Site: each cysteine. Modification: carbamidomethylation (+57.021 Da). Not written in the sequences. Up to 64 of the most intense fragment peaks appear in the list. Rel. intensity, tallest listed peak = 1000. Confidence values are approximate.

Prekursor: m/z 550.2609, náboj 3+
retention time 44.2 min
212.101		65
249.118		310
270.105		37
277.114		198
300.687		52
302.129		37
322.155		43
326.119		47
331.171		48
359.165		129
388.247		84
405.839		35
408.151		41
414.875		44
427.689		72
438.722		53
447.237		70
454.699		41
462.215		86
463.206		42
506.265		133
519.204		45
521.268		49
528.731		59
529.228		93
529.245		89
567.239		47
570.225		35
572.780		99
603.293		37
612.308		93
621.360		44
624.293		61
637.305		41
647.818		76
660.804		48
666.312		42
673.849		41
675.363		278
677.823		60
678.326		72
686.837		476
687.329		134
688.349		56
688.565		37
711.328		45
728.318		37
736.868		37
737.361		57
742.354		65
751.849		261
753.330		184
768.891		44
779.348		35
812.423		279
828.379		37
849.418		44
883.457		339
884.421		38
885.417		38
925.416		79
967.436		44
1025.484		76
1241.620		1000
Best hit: FEMPNFAHGTEAVAK, 99%
Modified residues: none
Theoretical neutral mass: 1647.7715 Da
Intensity explained: 57%
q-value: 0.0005
Observed mass: 1647.761 Da
Specificity: one end was not made by the enzyme
Residues the ladder does not order: F1-E2, N5-F6, G9-E11, A12-A14
Peaks accounted for:
  1241.62 y12
  686.84 y13++
  883.46 y9
  249.12 a2
  812.42 y8
  675.36 y7
  751.85 b14++
  277.11 b2
  572.78 y11++
  612.31 y12-H2O++
  388.25 y4
  678.33 y13-NH3++
  212.10 internal PN
  742.35 y14-H2O++
  677.82 y13-H2O++
  408.15 b3

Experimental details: The protein sample was treated with trypsin for digestion.